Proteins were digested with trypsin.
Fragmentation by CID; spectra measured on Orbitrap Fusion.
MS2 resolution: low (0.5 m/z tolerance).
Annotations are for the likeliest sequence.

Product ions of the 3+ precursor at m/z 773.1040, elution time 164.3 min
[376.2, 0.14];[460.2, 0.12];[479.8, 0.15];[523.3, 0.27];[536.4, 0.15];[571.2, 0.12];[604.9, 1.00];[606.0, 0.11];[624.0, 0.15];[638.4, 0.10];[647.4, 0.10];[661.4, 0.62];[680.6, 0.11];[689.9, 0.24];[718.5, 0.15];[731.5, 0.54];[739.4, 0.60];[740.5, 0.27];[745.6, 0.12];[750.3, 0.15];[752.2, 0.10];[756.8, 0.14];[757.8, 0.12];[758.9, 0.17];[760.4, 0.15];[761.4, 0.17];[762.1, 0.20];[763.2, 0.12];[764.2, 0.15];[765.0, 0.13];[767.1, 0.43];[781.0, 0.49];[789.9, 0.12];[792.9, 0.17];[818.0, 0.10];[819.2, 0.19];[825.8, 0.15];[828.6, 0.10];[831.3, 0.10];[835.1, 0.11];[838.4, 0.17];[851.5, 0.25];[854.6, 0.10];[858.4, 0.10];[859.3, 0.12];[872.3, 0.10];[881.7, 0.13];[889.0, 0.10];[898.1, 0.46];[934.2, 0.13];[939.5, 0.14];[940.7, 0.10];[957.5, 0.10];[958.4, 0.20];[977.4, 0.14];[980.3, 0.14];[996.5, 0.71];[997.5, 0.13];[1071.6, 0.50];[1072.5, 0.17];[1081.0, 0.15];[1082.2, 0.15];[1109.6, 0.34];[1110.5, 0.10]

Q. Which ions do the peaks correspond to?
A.
376.2	y1
523.3	y2
638.4	y3
739.4	y4
838.4	y5
939.5	y6
996.5	y7
1109.6	y8
624.0	y9++
859.3	b5
958.4	b6
1071.6	b7
604.9	b8++
661.4	b9++
689.9	b10++
789.9	b12++
898.1	b14++
781.0	b12-H2O++
889.0	b14-H2O++
731.5	b4 or b11-H2O++
767.1	parent-H2O+++
997.5	y7 13C
1072.5	b7 13C
1110.5	y8 13C

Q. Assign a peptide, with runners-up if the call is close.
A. [+229.1629]-EVIC[+57.0215]QVLHLGTVTDFK[+229.1629] - 99%